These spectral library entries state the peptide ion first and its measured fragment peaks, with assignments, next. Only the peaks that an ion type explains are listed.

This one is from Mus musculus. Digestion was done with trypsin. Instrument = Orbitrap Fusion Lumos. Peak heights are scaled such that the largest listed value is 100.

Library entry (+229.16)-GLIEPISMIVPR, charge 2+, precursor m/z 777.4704
175.119 20 y1
230.171 100 whole tag
255.145 24 y2-NH3
272.172 26 y2
280.166 13 internal PIS-H2O
287.192 32 b1
298.177 13 internal PIS
372.281 26 a2
400.276 40 b2
429.217 13 internal PISM
485.365 10 a3
513.361 23 b3
542.302 9 internal PISMI
642.403 61 b4
852.539 10 b6
912.534 45 y8
921.561 16 b7-H2O
939.571 18 b7
1041.576 12 y9
1052.603 8 b8-H2O
1070.611 15 b8
1154.660 9 y10
Match confidence: 99%

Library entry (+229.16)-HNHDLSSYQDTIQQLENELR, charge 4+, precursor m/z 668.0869
136.076 37 immonium Y
175.120 27 y1
244.094 17 internal QD
288.204 32 y2
309.671 11 b3^2
358.671 12 b4-NH3^2
367.184 100 b4^2
367.230 12 b1
423.727 45 b5^2
458.237 30 b6-H2O^2
467.243 25 b6^2
481.274 17 b2
501.754 53 b7-H2O^2
510.759 24 b7^2
531.291 28 y4
583.286 19 b8-H2O^2
618.334 13 b3
642.324 10 y5-H2O
656.321 14 b9^2
660.334 41 y5
713.835 27 b10^2
733.361 32 b4
755.353 15 b11-H2O^2
755.854 16 b11-H2O^2 M+1
773.419 38 y6
846.446 16 b5
884.455 12 y7-NH3
901.478 27 y7
1002.499 9 b7-H2O
1012.512 18 y8-NH3
1029.537 28 y8
Match confidence: 99%

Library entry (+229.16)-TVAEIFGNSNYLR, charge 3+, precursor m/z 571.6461
120.081 76 immonium F
136.076 8 immonium Y
158.093 3 y1-NH3
175.119 17 y1
202.083 5 internal NS
230.171 29 whole tag
271.177 3 y2-NH3
288.203 4 y2
303.223 3 a1
331.219 11 b1
402.292 5 a2
430.287 20 b2
451.267 5 y3
473.329 8 a3
501.324 34 b3
548.284 3 y4-NH3
565.310 6 y4
602.372 19 a4
630.367 100 b4
652.343 9 y5
715.457 5 a5
743.452 22 b5
749.358 5 y6-NH3
766.386 9 y6
805.396 3 y7-H2O
806.381 11 y7-NH3
823.407 32 y7
953.450 4 y8-NH3
970.476 16 y8
Match confidence: 99%

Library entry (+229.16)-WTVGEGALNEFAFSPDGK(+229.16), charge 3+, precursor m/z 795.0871
120.081 69 immonium F
185.092 7 internal SP
187.072 7 internal GE
191.118 8 internal FA-CO
213.087 7 internal PD
219.113 8 internal FA
226.083 19 internal NE-H2O
228.135 18 internal LN
230.171 75 whole tag
244.093 29 internal NE
323.193 17 y4^2
357.178 9 internal LNE
376.277 31 y1
388.255 7 a1
391.162 6 internal NEF
416.250 23 b1
433.298 97 y2
499.288 7 b2-H2O
517.298 27 b2
548.325 32 y3
598.356 7 b3-H2O
616.367 32 b3
645.378 91 y4
673.388 19 b4
732.411 38 y5
774.436 10 a5
802.431 33 b5
859.452 62 b6
879.478 23 y6
902.495 20 a7
930.489 100 b7
950.515 11 y7
1043.574 33 b8
1157.616 12 b9
1286.660 12 b10
Match confidence: 99%